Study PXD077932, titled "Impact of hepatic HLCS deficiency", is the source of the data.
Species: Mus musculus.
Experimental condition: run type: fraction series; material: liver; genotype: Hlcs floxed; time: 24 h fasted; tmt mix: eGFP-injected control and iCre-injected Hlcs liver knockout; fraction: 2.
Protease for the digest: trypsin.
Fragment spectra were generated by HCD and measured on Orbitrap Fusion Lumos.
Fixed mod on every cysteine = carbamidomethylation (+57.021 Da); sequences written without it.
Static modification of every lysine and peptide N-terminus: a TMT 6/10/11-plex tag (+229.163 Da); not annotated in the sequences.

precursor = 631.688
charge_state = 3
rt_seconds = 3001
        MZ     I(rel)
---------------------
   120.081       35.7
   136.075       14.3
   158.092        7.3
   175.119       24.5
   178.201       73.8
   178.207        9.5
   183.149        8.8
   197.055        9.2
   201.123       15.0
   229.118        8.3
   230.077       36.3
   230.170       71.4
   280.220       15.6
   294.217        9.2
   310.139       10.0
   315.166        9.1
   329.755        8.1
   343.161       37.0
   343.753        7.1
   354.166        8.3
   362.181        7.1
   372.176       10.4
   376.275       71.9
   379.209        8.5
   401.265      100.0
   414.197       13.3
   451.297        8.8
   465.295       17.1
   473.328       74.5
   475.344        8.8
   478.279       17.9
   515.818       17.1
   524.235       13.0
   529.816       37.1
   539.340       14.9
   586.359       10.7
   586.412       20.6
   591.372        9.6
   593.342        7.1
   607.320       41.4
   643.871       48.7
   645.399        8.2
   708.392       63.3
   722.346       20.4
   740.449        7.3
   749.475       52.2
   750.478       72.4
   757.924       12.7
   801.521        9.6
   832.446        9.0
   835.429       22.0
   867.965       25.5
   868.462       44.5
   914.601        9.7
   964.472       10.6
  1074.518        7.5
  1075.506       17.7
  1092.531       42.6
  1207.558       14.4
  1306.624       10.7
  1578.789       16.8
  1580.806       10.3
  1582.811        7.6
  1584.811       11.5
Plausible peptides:
* KVDQELDEVFGR | 0.99
PTMs: only the fixed ones | Molecular formula: C78[13C]8H139N19[15N]2O26 | Backbone bonds with an ion: 10 of 11 | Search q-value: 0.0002 | Precursor neutral mass: 1892.042 Da | Order not fixed by the main ion series: F10-G11
What each peak is:
- immonium F, 120.081
- y1-NH3, 158.092
- y1, 175.119
- internal LD-CO, 201.123
- internal LD, 229.118
- whole tag, 230.170
- b1^2, 294.217
- internal VDQ, 343.161
- b2^2, 343.753
- y3-NH3, 362.181
- y3, 379.209
- b3^2, 401.265
- b4^2, 465.295
- y4, 478.279
- b5^2, 529.816
- b6^2, 586.359
- y5, 607.320
- b7^2, 643.871
- b8^2, 708.392
- y6, 722.346
- b9^2, 757.924
- b3, 801.521
- y7, 835.429
- y8, 964.472
- y9-H2O, 1074.518
- y9-NH3, 1075.506
- y9, 1092.531
- y10, 1207.558
- y11, 1306.624